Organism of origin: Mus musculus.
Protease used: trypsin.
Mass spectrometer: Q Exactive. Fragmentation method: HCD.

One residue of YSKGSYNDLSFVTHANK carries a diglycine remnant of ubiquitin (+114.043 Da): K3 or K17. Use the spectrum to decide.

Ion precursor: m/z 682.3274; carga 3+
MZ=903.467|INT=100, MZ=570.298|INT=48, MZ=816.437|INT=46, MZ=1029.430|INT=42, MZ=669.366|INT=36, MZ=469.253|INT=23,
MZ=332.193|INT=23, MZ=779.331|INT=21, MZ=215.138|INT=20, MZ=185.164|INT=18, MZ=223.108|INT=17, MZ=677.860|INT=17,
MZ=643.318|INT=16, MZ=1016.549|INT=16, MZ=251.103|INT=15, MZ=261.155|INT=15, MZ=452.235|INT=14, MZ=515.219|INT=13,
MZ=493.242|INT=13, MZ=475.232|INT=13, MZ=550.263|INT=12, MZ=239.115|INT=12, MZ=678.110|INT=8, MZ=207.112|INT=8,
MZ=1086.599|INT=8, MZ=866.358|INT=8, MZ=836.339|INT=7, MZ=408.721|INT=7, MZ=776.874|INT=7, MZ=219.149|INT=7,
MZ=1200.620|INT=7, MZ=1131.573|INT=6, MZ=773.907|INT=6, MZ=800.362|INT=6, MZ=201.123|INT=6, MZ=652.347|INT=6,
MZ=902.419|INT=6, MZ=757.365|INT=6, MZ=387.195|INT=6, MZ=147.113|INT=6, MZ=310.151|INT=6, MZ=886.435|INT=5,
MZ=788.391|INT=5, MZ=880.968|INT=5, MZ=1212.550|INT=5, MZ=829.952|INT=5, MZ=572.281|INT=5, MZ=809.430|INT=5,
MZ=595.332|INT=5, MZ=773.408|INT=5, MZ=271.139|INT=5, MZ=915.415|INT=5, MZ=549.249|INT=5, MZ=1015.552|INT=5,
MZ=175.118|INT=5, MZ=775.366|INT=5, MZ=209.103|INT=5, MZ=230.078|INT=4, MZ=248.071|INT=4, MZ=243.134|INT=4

Localized to K3: YSK[GG]GSYNDLSFVTHANK. Placement on K3 fits y5 at 570.298, y7 at 816.437 and y8 at 903.467; placement on K17 does not.

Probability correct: 99%
Marked peaks:
147.113: y1
201.123: internal LS
209.103: internal HA
223.108: a2
230.078: internal ND
239.115: internal TH
251.103: b2
261.155: y2
310.151: b5-H2O^2+
332.193: y3
408.721: y7^2+
452.235: y8^2+
469.253: y4
475.232: b3-H2O
493.242: b3
515.219: b8^2+
550.263: b4
570.298: y5
652.347: y6-NH3
669.366: y6
776.874: y14^2+
800.362: b6
816.437: y7
886.435: y8-NH3
903.467: y8
1016.549: y9
1029.430: b8
1131.573: y10